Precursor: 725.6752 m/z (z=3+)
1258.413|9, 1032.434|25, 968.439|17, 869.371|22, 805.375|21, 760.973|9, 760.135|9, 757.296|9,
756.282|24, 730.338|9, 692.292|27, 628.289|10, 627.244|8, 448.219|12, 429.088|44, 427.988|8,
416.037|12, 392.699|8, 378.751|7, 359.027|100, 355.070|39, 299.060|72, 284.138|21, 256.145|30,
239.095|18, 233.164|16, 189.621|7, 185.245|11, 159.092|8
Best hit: FLSDNGILPWYIEDM(+15.99)M(+15.99)AK (60%)
Matched peaks:
692.292 → y6-CH4SO
1032.434 → y8
756.282 → y6
869.371 → y7
805.375 → y7-CH4SO
968.439 → y8-CH4SO
233.164 → a2
448.219 → y4-CH4SO
730.338 → b7-NH3
627.244 → y5
159.092 → Imm-W

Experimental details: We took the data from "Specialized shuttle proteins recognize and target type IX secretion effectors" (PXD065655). Derived from Flavobacterium johnsoniae. Conditions of this sample: strain: CJ1827 (streptomycin-resistant derivative of ATCC 17061); material: cell lysate; medium: Casitone Yeast Extract (CYE); extract: anti-GFP co-immunoprecipitation after DSSO cross-linking. Proteolysis: trypsin. Mass spectrometer used: Q Exactive Plus. These are deconvoluted peaks, so an ion of higher charge, the precursor included, can appear at its 1+ m/z.